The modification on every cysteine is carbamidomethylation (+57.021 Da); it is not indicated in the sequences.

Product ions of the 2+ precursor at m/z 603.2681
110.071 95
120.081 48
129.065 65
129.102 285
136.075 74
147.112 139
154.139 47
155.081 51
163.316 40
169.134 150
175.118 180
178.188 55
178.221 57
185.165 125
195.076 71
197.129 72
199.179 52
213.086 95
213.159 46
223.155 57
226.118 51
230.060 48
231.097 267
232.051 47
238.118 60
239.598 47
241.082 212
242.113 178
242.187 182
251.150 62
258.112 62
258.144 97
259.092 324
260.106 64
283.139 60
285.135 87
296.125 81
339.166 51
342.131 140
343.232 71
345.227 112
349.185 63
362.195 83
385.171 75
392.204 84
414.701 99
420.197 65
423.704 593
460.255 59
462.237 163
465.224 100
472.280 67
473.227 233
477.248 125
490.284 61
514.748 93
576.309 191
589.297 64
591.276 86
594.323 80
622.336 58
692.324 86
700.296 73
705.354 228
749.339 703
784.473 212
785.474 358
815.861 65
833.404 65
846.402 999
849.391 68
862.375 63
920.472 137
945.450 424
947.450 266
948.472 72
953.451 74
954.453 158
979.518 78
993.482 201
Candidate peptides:
  EETPGTEWEK (confidence 99%)
Chemical formula: C52H76N12O21
Calculated monoisotopic mass: 1204.5248 Da
Mass error: -2.6 ppm
Explained intensity: 43%
Backbone bonds with an ion: 7 of 9
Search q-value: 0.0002
Species: Homo sapiens
Neutral mass: 1204.522 Da
Order not fixed by the main ion series: W8-E9
Assigned peaks:
y1-H2O: 129.102
y1: 147.112
a2: 231.097
b2-H2O: 241.082
y2-H2O: 258.144
b2: 259.092
b3-H2O: 342.131
internal ETPG: 385.171
y7-H2O++: 414.701
y7++: 423.704
y3: 462.237
y8-H2O++: 465.224
y4: 591.276
y5: 692.324
internal PGTEWE: 700.296
y6: 749.339
y7: 846.402
y8: 947.450

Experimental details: The sample under study is from Homo sapiens. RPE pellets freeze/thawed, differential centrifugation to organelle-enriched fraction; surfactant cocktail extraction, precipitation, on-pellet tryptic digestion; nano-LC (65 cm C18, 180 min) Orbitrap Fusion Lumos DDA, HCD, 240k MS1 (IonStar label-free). Conditions of this sample: material: retinal pigment epithelium, organelle-enriched fraction; clinical group: no AMD (Minnesota Grading System stage 1). Peptides were generated by digestion with trypsin. MS used: Orbitrap Fusion Lumos.